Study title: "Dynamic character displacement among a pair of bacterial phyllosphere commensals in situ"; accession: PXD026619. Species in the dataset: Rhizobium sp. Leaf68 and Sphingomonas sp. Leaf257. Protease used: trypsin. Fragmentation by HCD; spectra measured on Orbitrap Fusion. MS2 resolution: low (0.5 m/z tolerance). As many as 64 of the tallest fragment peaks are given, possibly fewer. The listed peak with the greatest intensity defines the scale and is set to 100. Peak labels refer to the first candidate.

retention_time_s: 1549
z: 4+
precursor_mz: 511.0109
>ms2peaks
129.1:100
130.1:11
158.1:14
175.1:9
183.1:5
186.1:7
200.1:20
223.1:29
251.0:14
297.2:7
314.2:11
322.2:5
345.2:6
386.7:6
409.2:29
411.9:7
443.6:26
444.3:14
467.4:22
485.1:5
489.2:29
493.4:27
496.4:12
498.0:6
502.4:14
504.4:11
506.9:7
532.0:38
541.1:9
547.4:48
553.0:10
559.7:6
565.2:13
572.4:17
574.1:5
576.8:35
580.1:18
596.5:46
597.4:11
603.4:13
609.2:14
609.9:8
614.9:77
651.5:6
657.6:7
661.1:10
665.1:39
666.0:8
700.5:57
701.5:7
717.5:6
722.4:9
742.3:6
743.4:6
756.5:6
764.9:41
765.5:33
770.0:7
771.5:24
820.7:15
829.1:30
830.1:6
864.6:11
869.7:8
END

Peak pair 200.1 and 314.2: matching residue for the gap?
Taking the difference yields 114.1, in agreement with asparagine (N), residue mass 114.0.

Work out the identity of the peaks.
y_1-NH3 or b_3++ (158.1), y_1 (175.1), b_2-NH3 (183.1), b_2 (200.1), b_3-NH3 (297.2), b_3 (314.2), y_3 (409.2), y_8++ or b_5-NH3 (496.4), y_9++ (532.0), y_15+++ (576.8), y_10++ (596.5), y_16+++ (614.9), y_17+++ (657.6), y_11++ (665.1), y_12++ (700.5), y_6 (722.4), y_13++ (764.9), y_14++ (829.1), y_15++ (864.6)

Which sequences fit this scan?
{"AKNAQEAHEAIRPTDFSR": "99%"}

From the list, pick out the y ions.
y1, y3, y6, y9, y10, y11, y12, y13, y14, y15, y16 and y17.

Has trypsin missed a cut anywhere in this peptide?
1 in total, after K2.